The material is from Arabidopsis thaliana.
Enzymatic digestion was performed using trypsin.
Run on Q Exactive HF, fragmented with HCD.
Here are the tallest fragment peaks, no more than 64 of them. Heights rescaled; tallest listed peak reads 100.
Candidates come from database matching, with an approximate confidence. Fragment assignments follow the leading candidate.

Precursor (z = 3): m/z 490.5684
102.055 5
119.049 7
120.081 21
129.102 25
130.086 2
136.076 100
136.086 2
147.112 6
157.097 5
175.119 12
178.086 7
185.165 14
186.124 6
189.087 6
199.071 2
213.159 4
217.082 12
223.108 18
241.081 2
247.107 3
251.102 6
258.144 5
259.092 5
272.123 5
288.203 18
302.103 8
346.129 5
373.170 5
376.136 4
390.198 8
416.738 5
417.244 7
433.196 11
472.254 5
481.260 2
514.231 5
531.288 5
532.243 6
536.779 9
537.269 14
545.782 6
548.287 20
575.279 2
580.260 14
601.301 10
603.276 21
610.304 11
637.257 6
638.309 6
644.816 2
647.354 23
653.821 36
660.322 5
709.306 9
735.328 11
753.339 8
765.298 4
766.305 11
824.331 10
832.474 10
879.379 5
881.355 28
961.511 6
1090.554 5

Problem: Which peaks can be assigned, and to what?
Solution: 175.12 [y1 +R] | 288.20 [y2 +L] | 417.24 [y3 +E] | 548.29 [y4 +M] | 647.35 [y5 +V] | 832.47 [y7 +GK] | 416.74 [y7^2] | 961.51 [y8 +E] | 481.26 [y8^2] | 1090.55 [y9 +E] | 545.78 [y9^2] | 610.30 [y10^2 +E] | 653.82 [y11^2 +S] | 251.10 [b2 +YS] | 472.25 [y8-H2O^2] | 536.78 [y9-H2O^2] | 537.27 [y9-NH3^2] | 601.30 [y10-H2O^2] | 644.82 [y11-H2O^2] | 223.11 [a2] | 186.12 [int. GK] | 189.09 [int. SE-CO] | 199.07 [int. SE-H2O] | 217.08 [int. SE] | 241.08 [int. EE-H2O] | 259.09 [int. EE] | 102.06 [immonium E] | 136.08 [immonium Y]

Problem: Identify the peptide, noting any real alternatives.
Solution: YSEEEGKVMELR
Match confidence: confident, 99%
Next best: n/a

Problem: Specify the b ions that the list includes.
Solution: b2.